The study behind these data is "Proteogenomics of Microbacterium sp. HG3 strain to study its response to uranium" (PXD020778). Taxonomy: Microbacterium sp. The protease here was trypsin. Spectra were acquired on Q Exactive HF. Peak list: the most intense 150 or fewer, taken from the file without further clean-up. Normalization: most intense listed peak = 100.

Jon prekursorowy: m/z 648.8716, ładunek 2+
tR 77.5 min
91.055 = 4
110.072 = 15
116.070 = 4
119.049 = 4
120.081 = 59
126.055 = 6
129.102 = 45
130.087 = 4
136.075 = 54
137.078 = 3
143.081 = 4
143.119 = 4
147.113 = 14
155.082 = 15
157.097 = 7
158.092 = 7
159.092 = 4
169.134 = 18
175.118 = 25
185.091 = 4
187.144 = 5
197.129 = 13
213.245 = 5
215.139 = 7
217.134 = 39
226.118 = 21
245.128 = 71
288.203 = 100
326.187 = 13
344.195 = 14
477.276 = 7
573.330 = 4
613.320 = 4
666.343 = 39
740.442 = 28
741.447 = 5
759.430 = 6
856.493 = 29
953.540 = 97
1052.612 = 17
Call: FPVPPSVAVDLR
Confidence: secure, 99%
Modifications: none | Matched intensity: 64% | Bond coverage: 7 of 11 | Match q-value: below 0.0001 | Neutral mass: 1295.729 Da
What each peak is:
120.081: immonium F
157.097: internal PS-CO
158.092: y1-NH3
169.134: internal PV-CO
175.118: y1
185.091: internal PS
197.129: internal PV
217.134: a2
245.128: b2
288.203: y2
326.187: b3-H2O
344.195: b3
477.276: y9^2
573.330: y5
759.430: y7
856.493: y8
953.540: y9
1052.612: y10